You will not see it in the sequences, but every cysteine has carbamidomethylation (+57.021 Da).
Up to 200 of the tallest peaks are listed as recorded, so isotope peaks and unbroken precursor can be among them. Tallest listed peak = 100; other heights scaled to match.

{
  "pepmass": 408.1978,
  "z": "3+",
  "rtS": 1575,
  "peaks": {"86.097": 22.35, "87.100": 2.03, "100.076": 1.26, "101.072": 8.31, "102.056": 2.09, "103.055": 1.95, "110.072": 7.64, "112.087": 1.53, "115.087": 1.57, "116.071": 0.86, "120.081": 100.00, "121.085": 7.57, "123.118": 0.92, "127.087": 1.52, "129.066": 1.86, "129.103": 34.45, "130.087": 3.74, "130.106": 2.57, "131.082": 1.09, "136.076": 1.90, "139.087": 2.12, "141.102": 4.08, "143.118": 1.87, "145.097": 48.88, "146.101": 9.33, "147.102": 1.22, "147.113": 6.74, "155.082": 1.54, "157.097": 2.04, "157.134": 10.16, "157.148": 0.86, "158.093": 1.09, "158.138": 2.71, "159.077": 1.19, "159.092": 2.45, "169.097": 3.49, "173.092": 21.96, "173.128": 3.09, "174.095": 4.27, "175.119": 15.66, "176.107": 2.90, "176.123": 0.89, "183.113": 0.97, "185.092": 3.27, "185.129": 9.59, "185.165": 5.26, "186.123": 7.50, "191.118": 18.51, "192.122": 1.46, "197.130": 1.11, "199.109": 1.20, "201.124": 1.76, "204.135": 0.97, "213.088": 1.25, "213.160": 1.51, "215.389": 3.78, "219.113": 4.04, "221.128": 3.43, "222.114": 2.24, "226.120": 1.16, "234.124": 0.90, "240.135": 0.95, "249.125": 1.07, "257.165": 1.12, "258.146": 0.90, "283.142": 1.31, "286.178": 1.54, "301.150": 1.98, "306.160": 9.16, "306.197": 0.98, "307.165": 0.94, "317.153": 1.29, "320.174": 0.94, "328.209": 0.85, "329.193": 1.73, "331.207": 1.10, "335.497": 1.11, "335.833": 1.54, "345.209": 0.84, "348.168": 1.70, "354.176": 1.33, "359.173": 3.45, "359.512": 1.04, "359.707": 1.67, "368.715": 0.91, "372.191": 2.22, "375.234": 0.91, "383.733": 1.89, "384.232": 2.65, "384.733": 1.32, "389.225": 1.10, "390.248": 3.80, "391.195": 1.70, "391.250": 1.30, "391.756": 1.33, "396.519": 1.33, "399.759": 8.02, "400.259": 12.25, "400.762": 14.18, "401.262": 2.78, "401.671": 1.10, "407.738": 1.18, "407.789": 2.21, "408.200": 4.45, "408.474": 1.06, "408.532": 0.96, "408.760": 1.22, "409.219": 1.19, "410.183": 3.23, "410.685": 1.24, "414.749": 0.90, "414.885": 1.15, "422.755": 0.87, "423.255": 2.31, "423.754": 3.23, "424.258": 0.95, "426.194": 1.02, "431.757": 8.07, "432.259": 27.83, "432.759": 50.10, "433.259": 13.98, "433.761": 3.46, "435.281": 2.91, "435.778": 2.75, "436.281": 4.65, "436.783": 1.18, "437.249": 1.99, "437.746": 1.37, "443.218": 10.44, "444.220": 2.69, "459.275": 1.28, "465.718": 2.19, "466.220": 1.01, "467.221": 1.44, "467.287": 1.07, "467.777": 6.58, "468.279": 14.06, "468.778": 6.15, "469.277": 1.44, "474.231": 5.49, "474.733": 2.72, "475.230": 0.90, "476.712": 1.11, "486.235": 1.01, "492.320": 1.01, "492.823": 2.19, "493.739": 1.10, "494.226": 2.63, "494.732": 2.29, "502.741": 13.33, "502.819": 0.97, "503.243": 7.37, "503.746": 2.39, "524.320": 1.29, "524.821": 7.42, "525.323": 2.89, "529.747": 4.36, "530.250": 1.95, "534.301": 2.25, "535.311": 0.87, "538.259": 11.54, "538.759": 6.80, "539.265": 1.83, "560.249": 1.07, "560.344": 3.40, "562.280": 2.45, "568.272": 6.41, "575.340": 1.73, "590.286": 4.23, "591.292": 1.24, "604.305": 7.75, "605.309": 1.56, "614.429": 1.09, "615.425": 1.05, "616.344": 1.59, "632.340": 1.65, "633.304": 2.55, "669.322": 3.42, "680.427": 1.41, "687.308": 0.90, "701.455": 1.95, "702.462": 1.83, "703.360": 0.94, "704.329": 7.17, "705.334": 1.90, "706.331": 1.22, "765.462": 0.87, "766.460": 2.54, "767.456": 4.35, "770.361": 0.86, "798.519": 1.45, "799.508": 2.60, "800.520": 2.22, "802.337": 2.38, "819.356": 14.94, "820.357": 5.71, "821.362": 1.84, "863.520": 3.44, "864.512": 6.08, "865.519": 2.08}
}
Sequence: FAGKDNFHMR [0.99]
PTMs: none
Precursor mass error: +0.2 ppm
Share of listed intensity explained: 35%
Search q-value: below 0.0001
Residues whose order the peaks leave open: none
Peak labels: 110.072 [Imm-H]; 112.087 [Imm-R-NH3]; 120.081 [Imm-F]; 121.085 [Imm-F M+1]; 158.093 [y1-NH3]; 175.119 [y1]; 176.123 [y1 M+1]; 191.118 [a2]; 192.122 [a2 M+1]; 219.113 [b2]; 222.114 [y3²⁺]; 301.150 [int. GKD]; 306.160 [y2]; 307.165 [y2 M+1]; 317.153 [b6²⁺]; 335.497 [y8³⁺]; 359.173 [y9³⁺]; 372.191 [int. AGKD]; 401.671 [y6-NH3²⁺]; 408.200 [precursor³⁺]; 408.532 [precursor³⁺ M+1]; 410.183 [y6²⁺]; 410.685 [y6²⁺ M+1]; 426.194 [y3-NH3]; 443.218 [y3]; 444.220 [y3 M+1]; 465.718 [y7-NH3²⁺]; 466.220 [y7-NH3²⁺ M+1]; 474.231 [y7²⁺]; 474.733 [y7²⁺ M+1]; 475.230 [y7²⁺ M+2]; 493.739 [y8-H2O²⁺]; 494.226 [y8-NH3²⁺]; 494.732 [y8-NH3²⁺ M+1]; 502.741 [y8²⁺]; 503.243 [y8²⁺ M+1]; 503.746 [y8²⁺ M+2]; 529.747 [y9-NH3²⁺]; 530.250 [y9-NH3²⁺ M+1]; 538.259 [y9²⁺]; 538.759 [y9²⁺ M+1]; 539.265 [y9²⁺ M+2]; 590.286 [y4]; 591.292 [y4 M+1]; 605.309 [a6]; 633.304 [b6]; 687.308 [y5-NH3]; 704.329 [y5]; 705.334 [y5 M+1]; 706.331 [y5 M+2]; 802.337 [y6-NH3]; 819.356 [y6]; 820.357 [y6 M+1]; 821.362 [y6 M+2]

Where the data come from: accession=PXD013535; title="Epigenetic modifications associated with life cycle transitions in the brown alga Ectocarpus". The biological material was derived from Ectocarpus siliculosus. The sample: strain: Ec32; material: histones from isolated nuclei; extract: acid-extracted histones, SDS-PAGE gel band, protease digest. enzyme=trypsin. Instrument and fragmentation method: Q Exactive HF-X, HCD.